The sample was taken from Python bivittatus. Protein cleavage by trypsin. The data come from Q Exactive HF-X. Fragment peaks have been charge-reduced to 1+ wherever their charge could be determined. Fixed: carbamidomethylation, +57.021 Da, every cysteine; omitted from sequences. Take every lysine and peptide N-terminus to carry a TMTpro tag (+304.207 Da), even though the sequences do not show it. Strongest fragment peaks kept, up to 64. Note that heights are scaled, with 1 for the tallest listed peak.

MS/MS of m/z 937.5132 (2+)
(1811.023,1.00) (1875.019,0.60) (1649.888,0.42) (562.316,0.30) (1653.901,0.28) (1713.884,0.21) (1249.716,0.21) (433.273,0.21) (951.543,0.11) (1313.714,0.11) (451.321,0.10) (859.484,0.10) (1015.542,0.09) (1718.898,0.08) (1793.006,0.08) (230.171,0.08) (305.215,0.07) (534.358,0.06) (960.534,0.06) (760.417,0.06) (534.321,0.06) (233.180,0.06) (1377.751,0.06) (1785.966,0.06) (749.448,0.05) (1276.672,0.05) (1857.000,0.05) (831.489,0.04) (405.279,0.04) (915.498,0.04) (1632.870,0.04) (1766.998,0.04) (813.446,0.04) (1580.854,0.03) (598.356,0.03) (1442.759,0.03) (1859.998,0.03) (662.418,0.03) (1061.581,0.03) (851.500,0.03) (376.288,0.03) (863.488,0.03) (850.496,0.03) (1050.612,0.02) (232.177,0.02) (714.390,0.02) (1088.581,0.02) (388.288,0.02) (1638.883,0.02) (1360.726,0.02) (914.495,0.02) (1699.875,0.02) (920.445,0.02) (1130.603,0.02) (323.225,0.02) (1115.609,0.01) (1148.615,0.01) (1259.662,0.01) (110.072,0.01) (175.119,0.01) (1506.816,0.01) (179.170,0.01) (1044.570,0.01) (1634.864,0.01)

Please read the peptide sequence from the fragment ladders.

The precursor has m/z 937.5132 and charge 2+, which gives a neutral mass of 1873.012 Da.

The y ladder begins at 19.018 (water plus a proton) and is read from the C-terminus:
y1 451.321: +432.303 = K(+304.21)
y2 598.356: +147.035 = M(+15.99)
y4 813.446: +215.090 = a gap that could be N + T, or Q + S
y5 914.495: +101.049 = T
y6 1015.542: +101.047 = T
Gap from the last y ion to MH+: 858.48 = an unread stretch

Reading the b ions from the N-terminus, with a proton (1.007) as the start:
b1 433.273: +432.266 = Q with the terminal +304.21
b2 562.316: +129.043 = E
b4 760.417: +198.101 = a gap that could be P + T
b5 859.484: +99.067 = V
b6 960.534: +101.050 = T
b7 1061.581: +101.047 = T
b8 1148.615: +87.034 = S
b9 1276.672: +128.057 = Q
Final b -> MH+ less water: 579.34 = a gap that could be K(+304.21) + M(+15.99)

The steps fix QE<198.101>VTTSQM[Oxidation]K, where a mass stands for residues that they leave open.

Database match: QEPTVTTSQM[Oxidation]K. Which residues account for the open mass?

198.101 = PT (calculated 198.100)
Calculated mass 1873.011 Da; observed 1873.012 Da.

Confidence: 99%
Interpreted peaks:
  562.316 b2
  433.273 b1
  951.543 y6-CH4SO
  451.321 y1
  859.484 b5
  1015.542 y6
  305.215 intact tag
  534.358 y2-CH4SO
  960.534 b6
  760.417 b4
  534.321 a2
  1377.751 y10-CH4SO
  749.448 y4-CH4SO
  1276.672 b9
  831.489 a5
  405.279 a1
  813.446 y4
  598.356 y2
  662.418 y3-CH4SO
  1061.581 b7
  851.500 y5-CH4SO 13C
  850.496 y5-CH4SO
  1050.612 y7-CH4SO
  914.495 y5
  1130.603 b8-H2O
  1148.615 b8